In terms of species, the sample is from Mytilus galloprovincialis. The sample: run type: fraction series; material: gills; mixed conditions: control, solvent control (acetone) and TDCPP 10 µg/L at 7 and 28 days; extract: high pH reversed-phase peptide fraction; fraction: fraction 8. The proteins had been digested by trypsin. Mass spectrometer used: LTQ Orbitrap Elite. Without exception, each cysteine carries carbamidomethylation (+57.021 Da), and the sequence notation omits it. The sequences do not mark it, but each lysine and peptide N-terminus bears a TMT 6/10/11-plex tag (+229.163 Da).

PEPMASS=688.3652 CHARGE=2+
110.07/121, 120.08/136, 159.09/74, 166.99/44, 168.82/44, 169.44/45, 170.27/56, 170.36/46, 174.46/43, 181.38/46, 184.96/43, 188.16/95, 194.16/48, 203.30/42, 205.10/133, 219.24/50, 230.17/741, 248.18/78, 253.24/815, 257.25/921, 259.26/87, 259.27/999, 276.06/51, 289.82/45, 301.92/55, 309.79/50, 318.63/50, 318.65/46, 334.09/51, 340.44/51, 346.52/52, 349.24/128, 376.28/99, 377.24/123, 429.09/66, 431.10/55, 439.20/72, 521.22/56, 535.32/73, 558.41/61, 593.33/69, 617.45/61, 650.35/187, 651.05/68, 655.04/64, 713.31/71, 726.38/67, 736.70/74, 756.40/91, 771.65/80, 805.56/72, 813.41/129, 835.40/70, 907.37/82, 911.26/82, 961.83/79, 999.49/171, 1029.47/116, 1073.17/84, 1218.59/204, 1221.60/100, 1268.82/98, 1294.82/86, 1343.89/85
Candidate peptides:
  FWYGGCK (very strong)
Modifications: only the fixed ones; Chemical formula: C60[13C]8H96N12[15N]2O14S; Precursor mass error: -0.1 ppm; Backbone bonds with an ion: 5 of 6; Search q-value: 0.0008; Precursor neutral mass: 1374.716 Da; Stretches of unproven order: G5-C6
Fragment ions:
immonium F	120.08
immonium W	159.09
whole tag	230.17
a1	349.24
y1	376.28
b1	377.24
a2	535.32
y3	593.33
y4	650.35
b3	726.38
y5	813.41
y6	999.49